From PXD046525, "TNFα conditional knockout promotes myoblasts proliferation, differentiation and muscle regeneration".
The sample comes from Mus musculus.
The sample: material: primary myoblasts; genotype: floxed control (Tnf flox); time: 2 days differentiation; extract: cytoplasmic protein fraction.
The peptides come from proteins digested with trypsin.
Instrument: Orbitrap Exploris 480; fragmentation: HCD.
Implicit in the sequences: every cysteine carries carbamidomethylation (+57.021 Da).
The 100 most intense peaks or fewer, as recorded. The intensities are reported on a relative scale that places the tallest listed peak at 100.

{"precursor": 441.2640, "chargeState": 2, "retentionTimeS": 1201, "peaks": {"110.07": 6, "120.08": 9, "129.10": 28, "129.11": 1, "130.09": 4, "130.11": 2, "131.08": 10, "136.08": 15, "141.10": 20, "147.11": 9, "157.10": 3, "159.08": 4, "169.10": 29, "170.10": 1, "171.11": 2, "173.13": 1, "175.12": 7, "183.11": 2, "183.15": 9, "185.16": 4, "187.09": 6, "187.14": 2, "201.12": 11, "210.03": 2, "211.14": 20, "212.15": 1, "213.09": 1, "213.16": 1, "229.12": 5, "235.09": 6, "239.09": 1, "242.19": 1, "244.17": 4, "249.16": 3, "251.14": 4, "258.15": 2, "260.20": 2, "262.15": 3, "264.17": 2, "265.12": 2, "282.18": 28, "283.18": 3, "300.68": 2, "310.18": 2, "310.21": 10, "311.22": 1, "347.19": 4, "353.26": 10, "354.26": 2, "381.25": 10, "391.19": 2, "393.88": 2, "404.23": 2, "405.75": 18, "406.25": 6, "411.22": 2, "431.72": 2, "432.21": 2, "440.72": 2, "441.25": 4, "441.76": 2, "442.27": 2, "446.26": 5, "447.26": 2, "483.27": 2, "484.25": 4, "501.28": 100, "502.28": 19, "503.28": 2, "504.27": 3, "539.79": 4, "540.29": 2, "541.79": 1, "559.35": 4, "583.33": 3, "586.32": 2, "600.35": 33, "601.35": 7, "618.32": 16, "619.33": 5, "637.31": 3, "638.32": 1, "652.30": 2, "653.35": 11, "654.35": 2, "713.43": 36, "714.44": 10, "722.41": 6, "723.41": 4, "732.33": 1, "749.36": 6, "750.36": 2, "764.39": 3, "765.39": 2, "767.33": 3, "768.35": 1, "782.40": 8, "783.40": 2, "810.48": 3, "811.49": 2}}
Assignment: APLVPTQR
ID confidence: 0.99
Modifications: none; Formula: C39H68N12O11; Precursor mass error: +0.4 ppm; Matched intensity: 60%; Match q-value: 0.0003; Source protein: Podoplanin (Pdpn, Q62011); Position in protein: 66-73; Taxon: Mus musculus; Neutral mass: 880.513 Da; Order not shown by the fragments: T6-Q7
Fragment matches: {"501.28": "y(4)", "713.43": "y(6)", "600.35": "y(5)", "169.10": "b(2)", "282.18": "b(3)", "211.14": "internal-PL", "141.10": "a(2)", "502.28": "y(4) iso1", "405.75": "y(7)++", "714.44": "y(6) iso1", "310.21": "internal-PLV", "353.26": "a(4)", "381.25": "b(4)", "183.15": "internal-PL-CO", "601.35": "y(5) iso1", "175.12": "y(1)", "406.25": "y(7)++ iso1", "251.14": "y(4)++", "484.25": "y(4)-NH3", "185.16": "internal-LV-CO", "283.18": "b(3) iso1", "810.48": "y(7)", "483.27": "y(4)-H2O", "264.17": "b(3)-H2O", "503.28": "y(4) iso2", "811.49": "y(7) iso1", "300.68": "y(5)++", "354.26": "a(4) iso1", "404.23": "y(3)", "170.10": "b(2) iso1", "213.16": "internal-LV", "129.11": "imm R", "311.22": "internal-PLV iso1", "212.15": "internal-PL iso1"}